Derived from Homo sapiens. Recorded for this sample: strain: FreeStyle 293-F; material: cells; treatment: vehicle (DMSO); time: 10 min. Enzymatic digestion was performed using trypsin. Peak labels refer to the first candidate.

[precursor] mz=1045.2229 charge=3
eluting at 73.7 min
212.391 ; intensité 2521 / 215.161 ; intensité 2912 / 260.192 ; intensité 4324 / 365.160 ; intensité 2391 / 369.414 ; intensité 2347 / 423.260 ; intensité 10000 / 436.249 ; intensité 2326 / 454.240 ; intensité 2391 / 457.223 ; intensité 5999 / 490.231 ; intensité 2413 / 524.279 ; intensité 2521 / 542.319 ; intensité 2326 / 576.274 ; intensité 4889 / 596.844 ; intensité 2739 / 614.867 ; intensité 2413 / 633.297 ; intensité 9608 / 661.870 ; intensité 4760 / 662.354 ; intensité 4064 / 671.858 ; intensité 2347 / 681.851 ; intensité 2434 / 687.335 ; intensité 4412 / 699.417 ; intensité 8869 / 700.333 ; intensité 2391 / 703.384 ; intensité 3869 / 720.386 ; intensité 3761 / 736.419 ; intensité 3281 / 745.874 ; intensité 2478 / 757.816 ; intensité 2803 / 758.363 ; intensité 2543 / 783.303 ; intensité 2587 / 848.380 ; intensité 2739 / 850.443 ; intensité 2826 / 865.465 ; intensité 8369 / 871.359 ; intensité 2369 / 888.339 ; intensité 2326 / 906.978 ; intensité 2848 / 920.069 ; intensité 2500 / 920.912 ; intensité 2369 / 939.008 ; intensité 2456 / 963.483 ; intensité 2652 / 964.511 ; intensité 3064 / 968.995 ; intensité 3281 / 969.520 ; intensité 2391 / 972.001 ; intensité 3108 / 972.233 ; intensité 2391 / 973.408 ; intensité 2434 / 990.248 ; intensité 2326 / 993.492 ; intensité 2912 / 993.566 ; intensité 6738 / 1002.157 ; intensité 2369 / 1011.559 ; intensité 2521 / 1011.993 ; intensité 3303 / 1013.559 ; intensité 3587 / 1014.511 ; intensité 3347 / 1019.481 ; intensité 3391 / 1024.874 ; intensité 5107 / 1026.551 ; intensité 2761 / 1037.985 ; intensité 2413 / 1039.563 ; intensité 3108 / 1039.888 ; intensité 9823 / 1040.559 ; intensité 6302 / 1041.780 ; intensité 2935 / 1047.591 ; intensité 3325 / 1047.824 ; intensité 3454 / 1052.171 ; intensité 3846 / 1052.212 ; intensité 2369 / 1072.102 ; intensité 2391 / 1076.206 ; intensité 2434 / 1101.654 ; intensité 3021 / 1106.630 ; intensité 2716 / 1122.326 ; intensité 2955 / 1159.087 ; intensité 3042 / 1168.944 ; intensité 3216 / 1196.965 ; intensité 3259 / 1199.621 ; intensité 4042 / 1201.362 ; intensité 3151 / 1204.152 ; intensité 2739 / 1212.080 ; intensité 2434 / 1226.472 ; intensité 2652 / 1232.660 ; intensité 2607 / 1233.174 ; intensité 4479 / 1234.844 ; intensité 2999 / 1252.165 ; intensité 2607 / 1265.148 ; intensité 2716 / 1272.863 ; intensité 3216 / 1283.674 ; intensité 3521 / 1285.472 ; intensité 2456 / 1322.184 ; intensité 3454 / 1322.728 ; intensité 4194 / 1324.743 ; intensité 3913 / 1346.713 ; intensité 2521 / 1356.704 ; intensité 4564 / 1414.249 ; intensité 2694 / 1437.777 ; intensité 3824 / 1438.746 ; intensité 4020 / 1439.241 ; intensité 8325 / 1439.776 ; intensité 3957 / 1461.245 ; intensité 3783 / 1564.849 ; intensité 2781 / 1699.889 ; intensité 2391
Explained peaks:
260.192  y2
423.260  y3
736.419  y6
865.465  y7
993.566  y8
1106.630  y9
1322.728  y11
661.870  y11²⁺
968.995  y16²⁺
1026.551  y17²⁺
1461.245  y25²⁺
457.223  b4
1011.559  b9
1439.776  b13
720.386  b13²⁺
1014.511  b18²⁺
1199.621  b21²⁺
1039.563  prec-NH3³⁺
Candidate: VLDELTLARADLEMQIESLKEELAYLK
Estimated probability: 90%
Molecular formula: C139H233N33O46S; Theoretical neutral mass: 3132.6628 Da; Intensity explained: 23%; Cleavages seen: 13 of 26; Source protein: Keratin, type I cytoskeletal 14 (KRT14, P02533); Position in protein: 224-250; Taxon: Homo sapiens; Neutral mass: 3132.647 Da